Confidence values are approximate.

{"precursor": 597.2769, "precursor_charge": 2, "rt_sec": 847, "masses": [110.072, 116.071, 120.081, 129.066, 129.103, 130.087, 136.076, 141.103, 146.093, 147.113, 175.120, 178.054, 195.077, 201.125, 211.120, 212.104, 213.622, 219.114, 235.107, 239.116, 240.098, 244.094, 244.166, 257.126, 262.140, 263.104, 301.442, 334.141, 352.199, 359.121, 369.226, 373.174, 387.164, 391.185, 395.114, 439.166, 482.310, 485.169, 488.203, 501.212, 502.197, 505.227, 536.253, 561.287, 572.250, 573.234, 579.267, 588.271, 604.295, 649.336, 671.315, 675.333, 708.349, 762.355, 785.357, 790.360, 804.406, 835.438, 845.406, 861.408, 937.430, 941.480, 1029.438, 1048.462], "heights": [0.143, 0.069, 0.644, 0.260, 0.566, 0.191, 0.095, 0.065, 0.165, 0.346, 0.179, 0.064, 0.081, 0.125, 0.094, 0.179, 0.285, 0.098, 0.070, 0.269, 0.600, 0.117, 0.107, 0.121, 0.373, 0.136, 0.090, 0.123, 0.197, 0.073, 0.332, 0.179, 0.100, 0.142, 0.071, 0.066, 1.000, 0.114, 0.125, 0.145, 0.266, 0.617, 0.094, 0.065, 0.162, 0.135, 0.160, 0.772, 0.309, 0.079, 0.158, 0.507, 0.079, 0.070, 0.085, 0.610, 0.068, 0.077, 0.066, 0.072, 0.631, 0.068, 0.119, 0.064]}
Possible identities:
* QQFDAVNEDK [high]
Modifications: none | Protein: Intestinal-type alkaline phosphatase isoform X1 (alpi.2, A0AC58IF05) | Position in protein: 279-288 | Taxon: Danio rerio
Ions assigned:
mz,ion
147.11,y1
262.14,y2
391.19,y3
505.23,y4
604.30,y5
675.33,y6
790.36,y7
937.43,y8
257.13,b2
129.10,y1-H2O
130.09,y1-NH3
373.17,y3-H2O
488.20,y4-NH3
1048.46,y9-NH3
239.12,b2-H2O
240.10,b2-NH3
387.16,b3-NH3
501.21,b4-H2O
502.20,b4-NH3
572.25,b5-H2O
573.23,b5-NH3
671.32,b6-H2O
785.36,b7-H2O
1029.44,b9-H2O
588.27,precursor-H2O²⁺
235.11,int FD-CO
244.09,int NE
263.10,int FD
334.14,int FDA
359.12,int NED
120.08,immonium F

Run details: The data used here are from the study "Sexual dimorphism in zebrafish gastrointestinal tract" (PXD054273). Sample origin: Danio rerio. The sample: material: gastrointestinal tract. Digestion: trypsin. The spectra come from Q Exactive HF, and fragmentation was by HCD.